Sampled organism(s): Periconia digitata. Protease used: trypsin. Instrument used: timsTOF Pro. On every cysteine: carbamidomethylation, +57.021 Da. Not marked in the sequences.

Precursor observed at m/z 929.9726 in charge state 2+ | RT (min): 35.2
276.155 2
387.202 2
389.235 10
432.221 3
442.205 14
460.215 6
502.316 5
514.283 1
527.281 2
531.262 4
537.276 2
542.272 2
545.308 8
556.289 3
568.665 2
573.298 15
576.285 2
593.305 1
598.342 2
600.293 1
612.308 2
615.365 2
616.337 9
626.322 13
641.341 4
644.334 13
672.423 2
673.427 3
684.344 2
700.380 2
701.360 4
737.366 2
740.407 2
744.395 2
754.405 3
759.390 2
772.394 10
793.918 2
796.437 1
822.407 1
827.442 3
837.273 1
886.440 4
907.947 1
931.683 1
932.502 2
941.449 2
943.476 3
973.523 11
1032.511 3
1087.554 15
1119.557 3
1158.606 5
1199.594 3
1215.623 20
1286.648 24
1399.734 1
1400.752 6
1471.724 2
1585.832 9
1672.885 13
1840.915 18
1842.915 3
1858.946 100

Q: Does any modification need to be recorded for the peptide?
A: No modifications to list.

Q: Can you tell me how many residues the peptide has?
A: The peptide is 18 residues long.

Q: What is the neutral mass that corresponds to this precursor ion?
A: In daltons, 1857.931, from (m/z − 1.00728) × 2.

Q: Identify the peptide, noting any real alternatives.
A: SVSWIAGANGEDGLLLEK - secure

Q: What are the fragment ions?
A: 276.16 is y2, 387.20 is internal SWI, 389.24 is y3, 432.22 is a4, 442.21 is b4-H2O, 460.22 is b4, 502.32 is y4, 545.31 is a5, 573.30 is b5, 626.32 is b6-H2O, 644.33 is b6, 672.42 is y6, 700.38 is y14++, 701.36 is b7, 772.39 is b8, 886.44 is b9, 943.48 is b10, 973.52 is y9, 1087.55 is y10, 1158.61 is y11, 1215.62 is y12, 1286.65 is y13, 1399.73 is y14, 1585.83 is y15, 1672.89 is y16, 1858.95 is prec

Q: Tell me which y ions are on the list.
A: y2, y3, y4, y6, y9, y10, y11, y12, y13, y14, y15 and y16.

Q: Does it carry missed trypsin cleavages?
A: No site was missed.

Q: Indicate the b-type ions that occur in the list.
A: b4, b5, b6, b7, b8, b9 and b10.

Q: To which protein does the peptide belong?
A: dipeptidyl-peptidase IV (PDIGIT_LOCUS2149, A0A9W4XEP5), residues 162 to 179.